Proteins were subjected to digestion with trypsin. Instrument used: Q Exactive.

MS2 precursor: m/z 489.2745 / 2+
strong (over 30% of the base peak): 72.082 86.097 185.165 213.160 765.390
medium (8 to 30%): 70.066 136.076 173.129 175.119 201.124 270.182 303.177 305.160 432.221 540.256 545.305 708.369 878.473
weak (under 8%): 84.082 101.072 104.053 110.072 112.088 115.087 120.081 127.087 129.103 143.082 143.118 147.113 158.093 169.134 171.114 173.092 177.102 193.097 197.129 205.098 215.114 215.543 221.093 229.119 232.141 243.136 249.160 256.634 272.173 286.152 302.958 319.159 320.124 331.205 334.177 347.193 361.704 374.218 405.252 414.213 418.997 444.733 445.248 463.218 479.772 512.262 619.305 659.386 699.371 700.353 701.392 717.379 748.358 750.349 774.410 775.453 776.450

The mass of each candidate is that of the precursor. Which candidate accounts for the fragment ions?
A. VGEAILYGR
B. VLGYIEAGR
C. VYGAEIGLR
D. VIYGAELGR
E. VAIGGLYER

B, i.e. VLGYIEAGR. Matched b and y fragment ions: 3 for A, 10 for B, 2 for C, 6 for D and 3 for E.

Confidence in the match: firm, 99%
Peak identities: 175.119 [y1+], 232.141 [y2+], 303.177 [y3+], 432.221 [y4+], 545.305 [y5+], 708.369 [y6+], 765.390 [y7+], 878.473 [y8+], 213.160 [b2+], 270.182 [b3+], 158.093 [y1-NH3+], 215.114 [y2-NH3+], 286.152 [y3-NH3+], 414.213 [y4-H2O+], 748.358 [y7-NH3+], 185.165 [a2+], 143.118 [internal-LG-CO], 171.114 [internal-LG], 193.097 [internal-GY-CO], 221.093 [internal-GY], 243.136 [internal-IE], 334.177 [internal-LGY], 463.218 [internal-GYIE], 72.082 [imm. V], 86.097 [imm. L/I], 112.088 [imm. R-NH3], 136.076 [imm. Y]